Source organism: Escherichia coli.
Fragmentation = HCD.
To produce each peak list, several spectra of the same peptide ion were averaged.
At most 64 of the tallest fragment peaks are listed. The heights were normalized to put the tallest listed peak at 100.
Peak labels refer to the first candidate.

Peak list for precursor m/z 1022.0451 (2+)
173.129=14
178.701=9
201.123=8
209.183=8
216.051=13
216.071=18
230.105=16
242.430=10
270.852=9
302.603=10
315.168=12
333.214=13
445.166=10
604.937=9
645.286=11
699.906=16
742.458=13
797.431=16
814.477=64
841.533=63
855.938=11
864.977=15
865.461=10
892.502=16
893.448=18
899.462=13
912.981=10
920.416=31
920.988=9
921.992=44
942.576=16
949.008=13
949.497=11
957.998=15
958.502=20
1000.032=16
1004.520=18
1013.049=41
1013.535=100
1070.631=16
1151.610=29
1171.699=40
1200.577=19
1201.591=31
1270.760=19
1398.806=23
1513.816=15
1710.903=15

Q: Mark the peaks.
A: y3 +SVK at 333.214 | y7 at 814.477 | y8 +K at 942.576 | y9 +Q at 1070.631 | y10 +T at 1171.699 | y11 +V at 1270.760 | y12 +Q at 1398.806 | y12++ at 699.906 | y13 +D at 1513.816 | y15++ +SQ at 864.977 | y16++ +N at 921.992 | b2 +TV at 201.123 | b3 +N at 315.168 | b6 +SQD at 645.286 | b15 at 1710.903 | b15++ at 855.938 | b16++ +S at 899.462 | b17++ +V at 949.008 | y16-H2O++ at 912.981 | a2 at 173.129 | parent-H2O++ at 1013.049 | parent-NH3++ at 1013.535 | NSQD internal at 445.166 | b17++ 13C at 949.497

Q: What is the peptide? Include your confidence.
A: TVNSQDQVTQKPLRDSVK
Probability: 0.99

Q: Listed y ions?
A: y3, y7, y8, y9, y10, y11, y12, y13, y15 and y16.

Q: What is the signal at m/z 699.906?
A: m/z 699.906 is labelled y12++, which refers to the last 12 residues (QVTQKPLRDSVK), charge 2+.